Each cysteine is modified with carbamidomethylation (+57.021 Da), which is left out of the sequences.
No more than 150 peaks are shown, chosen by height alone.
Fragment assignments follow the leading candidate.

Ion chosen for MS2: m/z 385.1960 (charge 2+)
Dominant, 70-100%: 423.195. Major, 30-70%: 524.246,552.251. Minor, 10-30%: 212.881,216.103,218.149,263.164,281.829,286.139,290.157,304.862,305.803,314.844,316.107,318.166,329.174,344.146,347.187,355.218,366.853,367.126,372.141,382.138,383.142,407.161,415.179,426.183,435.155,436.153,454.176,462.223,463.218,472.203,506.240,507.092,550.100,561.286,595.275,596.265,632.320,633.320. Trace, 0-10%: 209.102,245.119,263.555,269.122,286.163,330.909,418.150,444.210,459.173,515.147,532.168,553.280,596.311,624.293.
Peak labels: 218.149 -> y(2) +AK; 347.187 -> y(3) +E; 462.223 -> y(4) +D; 561.286 -> y(5) +V; 632.320 -> y(6) +A; 209.102 -> b(2) +HA; 423.195 -> b(4) +VD; 329.174 -> y(3)-H2O; 444.210 -> y(4)-H2O; 290.157 -> b(3)-H2O; 286.139 -> AVD internal; 344.146 -> VDE internal; 415.179 -> AVDE internal
Call: HAVDEAK (98%)
Mods: none
Molecular formula: C32H52N10O12
Matched intensity: 32%
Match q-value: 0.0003
Source protein: Phosphotransferase family protein (CCNA_00301, A0A0H3C4Z9)
Protein positions: 23-29
Measured neutral mass: 768.377 Da
Order not fixed by the main ion series: A6-K7

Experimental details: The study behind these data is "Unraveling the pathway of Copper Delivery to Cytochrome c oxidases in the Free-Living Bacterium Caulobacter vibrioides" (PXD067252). Organism(s): Caulobacter vibrioides NA1000. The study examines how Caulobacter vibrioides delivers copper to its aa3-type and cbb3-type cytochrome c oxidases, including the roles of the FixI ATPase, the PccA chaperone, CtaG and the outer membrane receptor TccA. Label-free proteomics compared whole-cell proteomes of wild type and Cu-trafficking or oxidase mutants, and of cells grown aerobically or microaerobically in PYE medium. Experimental condition: strain: NA1000; material: whole cells. Protein digestion was performed with trypsin. Spectrometer: timsTOF Pro.